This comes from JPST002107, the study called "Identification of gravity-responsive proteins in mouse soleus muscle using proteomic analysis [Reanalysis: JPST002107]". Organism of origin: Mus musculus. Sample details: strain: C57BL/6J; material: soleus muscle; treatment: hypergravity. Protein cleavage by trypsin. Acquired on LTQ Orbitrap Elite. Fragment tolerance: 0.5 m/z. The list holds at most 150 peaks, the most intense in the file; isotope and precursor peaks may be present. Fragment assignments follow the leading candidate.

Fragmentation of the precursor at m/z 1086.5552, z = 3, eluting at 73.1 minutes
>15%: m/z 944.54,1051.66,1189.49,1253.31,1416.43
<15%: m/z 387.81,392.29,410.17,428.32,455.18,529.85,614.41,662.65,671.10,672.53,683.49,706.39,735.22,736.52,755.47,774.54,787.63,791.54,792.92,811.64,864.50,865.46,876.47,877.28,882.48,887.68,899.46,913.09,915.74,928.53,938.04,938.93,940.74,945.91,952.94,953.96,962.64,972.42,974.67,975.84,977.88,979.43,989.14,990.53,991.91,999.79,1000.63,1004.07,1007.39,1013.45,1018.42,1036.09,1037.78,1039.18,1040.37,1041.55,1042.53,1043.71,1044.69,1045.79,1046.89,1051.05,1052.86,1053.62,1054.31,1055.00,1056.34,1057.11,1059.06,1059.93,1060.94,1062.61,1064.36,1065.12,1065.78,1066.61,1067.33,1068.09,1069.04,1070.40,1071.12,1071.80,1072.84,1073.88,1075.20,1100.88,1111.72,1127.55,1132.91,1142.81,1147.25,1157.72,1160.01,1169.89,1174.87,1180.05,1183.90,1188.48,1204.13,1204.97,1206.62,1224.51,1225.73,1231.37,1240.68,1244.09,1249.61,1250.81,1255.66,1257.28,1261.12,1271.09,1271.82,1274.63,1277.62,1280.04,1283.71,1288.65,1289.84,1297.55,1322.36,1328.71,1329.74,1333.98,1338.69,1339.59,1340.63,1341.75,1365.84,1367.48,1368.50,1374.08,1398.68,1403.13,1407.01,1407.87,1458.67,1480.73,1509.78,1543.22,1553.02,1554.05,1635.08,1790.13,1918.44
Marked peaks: 944.54 y(9) | 671.10 y(13)^2+ | 735.22 y(15)^2+ +GA | 1188.48 y(25)^2+ | 1288.65 y(28)^2+ +AGA | 1367.48 y(30)^2+ +GT | 882.48 b(11) | 1224.51 b(15)
Putative peptide: GPSGEPGTAGAP(+15.99)GTAGPQGLLGAP(+15.99)GILGLP(+15.99)GSRGER
Estimated probability: 35%
Other possibilities: something unlisted - 65%